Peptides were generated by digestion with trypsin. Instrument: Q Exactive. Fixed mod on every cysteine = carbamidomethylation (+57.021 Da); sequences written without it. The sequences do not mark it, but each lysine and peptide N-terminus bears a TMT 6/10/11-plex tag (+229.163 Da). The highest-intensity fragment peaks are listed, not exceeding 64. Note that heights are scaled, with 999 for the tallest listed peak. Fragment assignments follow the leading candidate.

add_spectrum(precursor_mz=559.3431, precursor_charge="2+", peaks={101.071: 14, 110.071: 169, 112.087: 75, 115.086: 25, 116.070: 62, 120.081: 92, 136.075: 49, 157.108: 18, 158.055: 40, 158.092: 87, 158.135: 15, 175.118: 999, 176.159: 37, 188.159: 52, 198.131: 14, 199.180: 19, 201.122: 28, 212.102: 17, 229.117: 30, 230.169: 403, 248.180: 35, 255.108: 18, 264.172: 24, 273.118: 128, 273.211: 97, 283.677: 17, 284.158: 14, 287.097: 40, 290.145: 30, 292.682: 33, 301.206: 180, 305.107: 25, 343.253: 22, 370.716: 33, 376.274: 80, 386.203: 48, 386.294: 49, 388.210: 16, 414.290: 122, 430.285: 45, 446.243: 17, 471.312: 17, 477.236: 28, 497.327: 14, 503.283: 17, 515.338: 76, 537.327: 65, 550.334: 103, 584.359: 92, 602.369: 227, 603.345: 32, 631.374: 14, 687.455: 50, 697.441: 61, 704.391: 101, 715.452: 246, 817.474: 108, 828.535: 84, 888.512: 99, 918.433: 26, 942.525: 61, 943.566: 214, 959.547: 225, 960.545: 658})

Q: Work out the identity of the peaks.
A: 112.087 is immonium R-NH3 | 157.108 is y1-H2O | 158.092 is y1-NH3 | 175.118 is y1 | 201.122 is internal SL | 229.117 is internal LD | 230.169 is whole tag | 273.118 is y2-NH3 | 273.211 is a1 | 290.145 is y2 | 301.206 is b1 | 386.203 is y3-NH3 | 386.294 is a2 | 414.290 is b2 | 497.327 is b3-H2O | 515.338 is b3 | 550.334 is prec-H2O(2+) | 584.359 is b4-H2O | 602.369 is b4 | 603.345 is y5 | 687.455 is a5 | 697.441 is b5-H2O | 704.391 is y6 | 715.452 is b5 | 817.474 is y7 | 828.535 is b6 | 943.566 is b7

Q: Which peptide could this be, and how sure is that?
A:
* AITSLLDR - 99%

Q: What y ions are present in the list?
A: y1, y2, y5, y6 and y7.

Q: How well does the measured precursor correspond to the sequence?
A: Since the calculated m/z is 559.3426, the error works out to +1.0 ppm.

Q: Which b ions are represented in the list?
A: b1, b2, b3, b4, b5, b6 and b7.